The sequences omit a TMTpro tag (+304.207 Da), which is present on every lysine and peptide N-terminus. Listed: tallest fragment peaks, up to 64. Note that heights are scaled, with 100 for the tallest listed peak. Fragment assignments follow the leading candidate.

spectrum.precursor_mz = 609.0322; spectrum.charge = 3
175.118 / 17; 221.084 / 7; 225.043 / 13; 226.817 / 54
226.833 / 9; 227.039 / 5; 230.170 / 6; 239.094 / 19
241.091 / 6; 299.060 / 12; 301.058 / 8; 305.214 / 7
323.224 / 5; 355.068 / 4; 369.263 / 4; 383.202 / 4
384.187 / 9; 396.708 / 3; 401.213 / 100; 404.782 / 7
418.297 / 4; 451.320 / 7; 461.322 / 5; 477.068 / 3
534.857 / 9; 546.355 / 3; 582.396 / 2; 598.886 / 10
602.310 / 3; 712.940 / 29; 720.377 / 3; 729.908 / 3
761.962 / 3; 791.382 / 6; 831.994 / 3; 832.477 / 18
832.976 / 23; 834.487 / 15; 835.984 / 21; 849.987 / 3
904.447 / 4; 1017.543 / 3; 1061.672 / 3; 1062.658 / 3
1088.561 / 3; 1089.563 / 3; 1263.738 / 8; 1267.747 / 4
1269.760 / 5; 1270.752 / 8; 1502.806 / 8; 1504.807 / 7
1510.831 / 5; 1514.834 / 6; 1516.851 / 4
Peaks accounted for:
- 175.118: y1
- 401.213: y3
- 904.447: y7
- 1017.543: y8
- 1088.561: y9
- 369.263: b1²⁺
- 404.782: b2²⁺
- 461.322: b3²⁺
- 534.857: b4²⁺
- 598.886: b5²⁺
- 712.940: b7²⁺
- 383.202: y3-H2O
- 384.187: y3-NH3
- 305.214: intact tag
- 1089.563: y9 M+1
Call: KALFQLDPER
Estimated confidence: secure, 99%
Not ruled out: none
Mods: only the fixed ones
Molecular formula: C71[13C]14H139N17[15N]4O22
Calculated mass: 1824.0755 Da
Precursor error: -0.4 ppm
Bond coverage: 7 of 9
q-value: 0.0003
Measured neutral mass: 1824.075 Da

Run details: The peptides come from proteins digested with trypsin. Instrument used: Orbitrap Fusion Lumos.